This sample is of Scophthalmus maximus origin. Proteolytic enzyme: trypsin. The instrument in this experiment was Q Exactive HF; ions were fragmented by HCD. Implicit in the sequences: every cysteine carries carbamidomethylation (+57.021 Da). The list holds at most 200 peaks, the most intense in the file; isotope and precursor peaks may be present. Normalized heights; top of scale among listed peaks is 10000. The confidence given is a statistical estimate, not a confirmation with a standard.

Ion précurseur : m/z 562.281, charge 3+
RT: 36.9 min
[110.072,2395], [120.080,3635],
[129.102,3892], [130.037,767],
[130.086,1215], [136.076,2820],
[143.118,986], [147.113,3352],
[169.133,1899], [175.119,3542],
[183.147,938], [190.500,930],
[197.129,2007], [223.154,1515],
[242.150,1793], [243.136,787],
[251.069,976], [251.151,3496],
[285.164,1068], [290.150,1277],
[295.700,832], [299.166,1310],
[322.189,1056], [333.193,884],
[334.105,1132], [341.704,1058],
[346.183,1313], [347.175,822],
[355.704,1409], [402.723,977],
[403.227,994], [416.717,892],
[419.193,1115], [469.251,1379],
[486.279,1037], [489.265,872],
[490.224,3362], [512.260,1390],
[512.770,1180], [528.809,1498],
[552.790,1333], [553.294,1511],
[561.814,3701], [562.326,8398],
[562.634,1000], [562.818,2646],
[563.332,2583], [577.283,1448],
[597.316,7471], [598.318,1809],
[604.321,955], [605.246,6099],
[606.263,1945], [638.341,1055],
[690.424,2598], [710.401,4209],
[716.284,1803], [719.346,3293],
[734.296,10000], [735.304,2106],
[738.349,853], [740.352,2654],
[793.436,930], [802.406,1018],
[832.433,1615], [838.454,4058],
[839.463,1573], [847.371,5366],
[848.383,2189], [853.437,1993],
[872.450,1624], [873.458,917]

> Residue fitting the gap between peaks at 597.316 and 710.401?
The difference is 113.085, which corresponds to leucine or isoleucine (L/I), residue mass 113.084.

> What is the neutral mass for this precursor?
1683.821 Da; that is (m/z − 1.00728) times 3.

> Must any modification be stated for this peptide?
Negative.

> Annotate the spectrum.
y1 +R = 175.119, y2 +D = 290.150, y3 +E = 419.193, y4 +A = 490.224, y5 +D = 605.246, y6 +E = 734.296, y7 +I = 847.371, b2 +IH = 251.151, b3 +A = 322.189, b4 +F = 469.251, b5 +Q = 597.316, b5 2+ = 299.166, b6 +L = 710.401, b6 2+ = 355.704, b7 +Q = 838.454, y6-H2O = 716.284, a2 = 223.154, internal QL = 242.150, internal IE = 243.136, internal AFQ = 347.175, imm H = 110.072, imm F = 120.080, b5 iso1 = 598.318, y6 iso1 = 735.304, b7 iso1 = 839.463

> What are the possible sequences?
- IHAFQLQIEDAEDR [0.99]

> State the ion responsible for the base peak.
m/z: 734.296 | Ion: y6 | Description: the last 6 residues (EDAEDR), charge 1+

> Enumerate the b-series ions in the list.
b2, b3, b4, b5, b6 and b7.

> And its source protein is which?
Tropomyosin alpha-1 chain isoform 3 (SMAX5B_006449, A0A2U9BIP5), residues 8 to 21; it is shared, with other genes numbering 1.